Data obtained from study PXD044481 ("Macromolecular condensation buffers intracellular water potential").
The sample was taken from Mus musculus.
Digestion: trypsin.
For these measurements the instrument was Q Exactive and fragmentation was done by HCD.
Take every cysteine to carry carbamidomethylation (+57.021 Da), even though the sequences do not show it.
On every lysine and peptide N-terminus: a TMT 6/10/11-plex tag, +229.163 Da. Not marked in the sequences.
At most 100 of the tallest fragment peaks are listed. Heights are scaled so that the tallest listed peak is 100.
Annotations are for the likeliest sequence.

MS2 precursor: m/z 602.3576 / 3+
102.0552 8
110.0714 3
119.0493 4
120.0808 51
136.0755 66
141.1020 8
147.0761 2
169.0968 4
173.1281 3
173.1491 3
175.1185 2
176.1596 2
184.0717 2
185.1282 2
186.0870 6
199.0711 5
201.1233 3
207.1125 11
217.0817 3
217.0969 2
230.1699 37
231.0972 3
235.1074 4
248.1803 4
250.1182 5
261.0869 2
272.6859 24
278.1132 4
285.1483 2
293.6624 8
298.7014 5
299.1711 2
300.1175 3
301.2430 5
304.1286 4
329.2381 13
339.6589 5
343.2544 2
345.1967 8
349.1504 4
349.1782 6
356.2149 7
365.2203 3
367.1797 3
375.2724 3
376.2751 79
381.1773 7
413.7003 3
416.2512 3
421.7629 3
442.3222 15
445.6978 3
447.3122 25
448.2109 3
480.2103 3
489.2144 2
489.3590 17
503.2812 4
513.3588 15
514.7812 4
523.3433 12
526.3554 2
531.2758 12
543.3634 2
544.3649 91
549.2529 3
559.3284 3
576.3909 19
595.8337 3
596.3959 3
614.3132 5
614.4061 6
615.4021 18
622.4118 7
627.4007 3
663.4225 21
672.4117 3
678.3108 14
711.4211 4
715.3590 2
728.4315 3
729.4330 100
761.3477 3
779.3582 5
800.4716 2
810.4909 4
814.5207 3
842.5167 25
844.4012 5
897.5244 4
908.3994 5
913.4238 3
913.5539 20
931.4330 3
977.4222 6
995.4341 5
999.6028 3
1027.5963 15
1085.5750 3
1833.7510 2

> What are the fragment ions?
y1 376.2751
y2 447.3122
y3 544.3649
y3^2 272.6859
y4 615.4021
b1 329.2381
b2 442.3222
b3 513.3588
b4 614.4061
b5 729.4330
b6 842.5167
b7 913.5539
b8 1027.5963
y3-H2O 526.3554
b4-H2O 596.3959
b5-H2O 711.4211
a1 301.2430
a6 814.5207
a8 999.6028
int(AP-CO) 141.1020
int(AP) 169.0968
int(IA) 185.1282
int(AN) 186.0870
int(TD-H2O) 199.0711
int(YA-CO) 207.1125
int(TD) 217.0817
int(YA) 235.1074
int(NY-CO) 250.1182
int(NY) 278.1132
int(LAN) 299.1711
int(ANY) 349.1504
immonium Y 136.0755
cleaved tag 230.1699

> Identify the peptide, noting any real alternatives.
VIATDLANYAPAK (0.99)

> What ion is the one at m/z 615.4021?
What appears at m/z 615.4021 is y4, namely the last 4 residues (APAK), charge 1+.